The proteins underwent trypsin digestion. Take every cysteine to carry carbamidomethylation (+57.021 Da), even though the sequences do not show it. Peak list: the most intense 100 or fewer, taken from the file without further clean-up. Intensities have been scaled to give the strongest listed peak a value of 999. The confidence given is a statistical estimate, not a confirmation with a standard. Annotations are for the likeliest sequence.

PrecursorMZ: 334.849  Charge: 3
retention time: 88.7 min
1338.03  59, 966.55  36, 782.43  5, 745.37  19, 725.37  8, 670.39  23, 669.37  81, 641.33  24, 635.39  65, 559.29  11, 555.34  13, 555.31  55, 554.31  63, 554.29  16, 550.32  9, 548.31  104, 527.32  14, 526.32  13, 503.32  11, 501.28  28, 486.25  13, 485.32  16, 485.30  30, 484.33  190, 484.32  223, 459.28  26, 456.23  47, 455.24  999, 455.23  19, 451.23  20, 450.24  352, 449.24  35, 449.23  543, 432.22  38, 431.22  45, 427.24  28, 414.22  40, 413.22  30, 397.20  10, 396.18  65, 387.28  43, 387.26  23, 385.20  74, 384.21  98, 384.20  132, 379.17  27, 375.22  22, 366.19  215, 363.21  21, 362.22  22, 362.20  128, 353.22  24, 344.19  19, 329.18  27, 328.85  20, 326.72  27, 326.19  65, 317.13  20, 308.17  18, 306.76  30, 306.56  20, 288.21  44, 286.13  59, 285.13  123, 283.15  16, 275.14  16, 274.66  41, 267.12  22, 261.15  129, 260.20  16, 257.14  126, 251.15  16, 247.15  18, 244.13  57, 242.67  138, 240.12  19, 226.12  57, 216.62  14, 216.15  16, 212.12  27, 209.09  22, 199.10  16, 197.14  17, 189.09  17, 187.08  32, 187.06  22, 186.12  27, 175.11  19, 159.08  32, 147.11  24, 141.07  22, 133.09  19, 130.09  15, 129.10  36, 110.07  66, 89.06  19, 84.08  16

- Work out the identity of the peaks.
  261.15 y(2), 362.20 y(3), 449.23 y(4), 548.31 y(5), 274.66 y(5)^2+, 285.13 b(2), 384.20 b(3), 455.24 b(4), 554.31 b(5), 641.33 b(6), 129.10 y(1)-18, 130.09 y(1)-17, 244.13 y(2)-17, 344.19 y(3)-18, 431.22 y(4)-18, 267.12 b(2)-18, 366.19 b(3)-18, 257.14 a(2), 328.85 precursor-18^3+, 329.18 precursor-17^3+, 189.09 int ST, 247.15 int FV, 110.07 imm(H), 385.20 b(3) isotope, 450.24 y(4) isotope

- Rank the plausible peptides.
  1. HFVAVSTNK [0.99]

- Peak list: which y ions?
  y2, y3, y4 and y5.

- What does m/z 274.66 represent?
  Ion y(5)^2+ is the peak at m/z 274.66: the last 5 residues (VSTNK), charge 2+.